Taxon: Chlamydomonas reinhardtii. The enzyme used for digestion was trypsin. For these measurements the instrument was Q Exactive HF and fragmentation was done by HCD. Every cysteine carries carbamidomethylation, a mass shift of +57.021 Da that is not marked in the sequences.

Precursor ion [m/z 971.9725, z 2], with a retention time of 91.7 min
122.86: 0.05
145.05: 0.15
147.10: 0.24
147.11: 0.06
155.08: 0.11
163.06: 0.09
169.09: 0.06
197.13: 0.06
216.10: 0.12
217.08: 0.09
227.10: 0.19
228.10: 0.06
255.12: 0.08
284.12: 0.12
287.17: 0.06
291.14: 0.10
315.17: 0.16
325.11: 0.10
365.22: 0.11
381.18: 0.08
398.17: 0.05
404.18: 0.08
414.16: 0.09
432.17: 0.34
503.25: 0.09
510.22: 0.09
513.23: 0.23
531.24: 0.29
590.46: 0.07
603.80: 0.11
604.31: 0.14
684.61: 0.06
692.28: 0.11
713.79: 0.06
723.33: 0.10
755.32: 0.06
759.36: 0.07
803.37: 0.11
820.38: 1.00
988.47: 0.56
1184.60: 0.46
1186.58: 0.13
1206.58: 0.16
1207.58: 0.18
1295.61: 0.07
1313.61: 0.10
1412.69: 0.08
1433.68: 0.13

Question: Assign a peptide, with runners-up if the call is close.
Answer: DTSGAVVEPVPAPPYDNSK
ID confidence: 0.99

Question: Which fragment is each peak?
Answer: y1 = 147.11; y6 = 723.33; y7 = 820.38; y9 = 988.47; y11 = 1184.60; y12 = 1313.61; y13 = 1412.69; b2 = 217.08; b5 = 432.17; b6 = 531.24; b8 = 759.36; y7-17 = 803.37; y12-18 = 1295.61; b5-18 = 414.16; b6-18 = 513.23; a5 = 404.18; a6 = 503.25; PV internal = 197.13; SGA internal = 216.10; EP internal = 227.10; SGAV internal = 315.17; PVPA internal = 365.22

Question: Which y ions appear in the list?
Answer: y1, y6, y7, y9, y11, y12 and y13.

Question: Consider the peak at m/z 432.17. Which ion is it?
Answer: You are looking at b5 at m/z 432.17, which corresponds to the first 5 residues (DTSGA), charge 1+.

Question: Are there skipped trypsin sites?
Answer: No.

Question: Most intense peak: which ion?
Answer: It is y7 at m/z 820.38: the last 7 residues (PPYDNSK), charge 1+.